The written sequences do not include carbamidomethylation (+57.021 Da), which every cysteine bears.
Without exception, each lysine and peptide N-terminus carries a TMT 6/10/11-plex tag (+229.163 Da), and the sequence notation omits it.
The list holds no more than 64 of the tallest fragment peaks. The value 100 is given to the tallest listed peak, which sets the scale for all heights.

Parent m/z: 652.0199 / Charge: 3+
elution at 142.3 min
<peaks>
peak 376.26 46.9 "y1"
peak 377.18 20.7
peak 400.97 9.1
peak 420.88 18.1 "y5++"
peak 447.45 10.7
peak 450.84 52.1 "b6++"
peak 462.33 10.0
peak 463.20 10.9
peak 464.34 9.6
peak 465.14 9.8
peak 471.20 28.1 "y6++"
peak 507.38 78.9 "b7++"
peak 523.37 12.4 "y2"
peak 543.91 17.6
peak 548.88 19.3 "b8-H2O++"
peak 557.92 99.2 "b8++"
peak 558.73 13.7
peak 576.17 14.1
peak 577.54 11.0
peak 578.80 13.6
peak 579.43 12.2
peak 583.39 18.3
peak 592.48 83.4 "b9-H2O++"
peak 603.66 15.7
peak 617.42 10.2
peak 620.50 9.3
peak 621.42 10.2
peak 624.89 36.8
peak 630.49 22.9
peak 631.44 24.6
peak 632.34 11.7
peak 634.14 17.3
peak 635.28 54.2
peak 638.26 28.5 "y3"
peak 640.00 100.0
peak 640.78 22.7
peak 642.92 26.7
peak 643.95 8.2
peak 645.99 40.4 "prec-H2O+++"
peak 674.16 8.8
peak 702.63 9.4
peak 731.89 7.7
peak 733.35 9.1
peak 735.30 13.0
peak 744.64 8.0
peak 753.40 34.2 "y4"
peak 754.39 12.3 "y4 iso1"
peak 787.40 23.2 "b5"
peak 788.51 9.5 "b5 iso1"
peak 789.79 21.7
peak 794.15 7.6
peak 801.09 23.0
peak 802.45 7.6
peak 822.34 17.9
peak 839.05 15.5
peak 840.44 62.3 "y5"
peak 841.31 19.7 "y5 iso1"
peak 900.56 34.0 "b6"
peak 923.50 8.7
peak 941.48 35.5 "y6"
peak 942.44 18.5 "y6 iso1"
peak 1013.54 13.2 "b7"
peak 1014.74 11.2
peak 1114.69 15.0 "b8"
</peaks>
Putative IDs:
* DIISELLTSDDM[Oxidation]K (99%)
Calculated monoisotopic mass: 1953.0382 Da | Error: -0.2 ppm | Explained intensity: 52% | Bond coverage: 8 of 12 | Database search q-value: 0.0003 | Protein: FAST kinase domain-containing protein 2, mitochondrial (FASTKD2, Q9NYY8) | Protein positions: 523-535 | Protein's organism: Homo sapiens | Precursor neutral mass: 1953.038 Da | Order not fixed by the main ion series: D1-E5

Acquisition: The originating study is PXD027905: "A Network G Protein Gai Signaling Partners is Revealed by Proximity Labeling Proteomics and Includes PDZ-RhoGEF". Species: Homo sapiens. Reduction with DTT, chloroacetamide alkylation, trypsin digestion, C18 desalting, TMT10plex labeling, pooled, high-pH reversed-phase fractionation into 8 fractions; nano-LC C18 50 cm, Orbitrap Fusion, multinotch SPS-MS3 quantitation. The digest was prepared with trypsin. Fragmentation: CID; instrument: Orbitrap Fusion. Fragment m/z values are accurate only to about 0.5.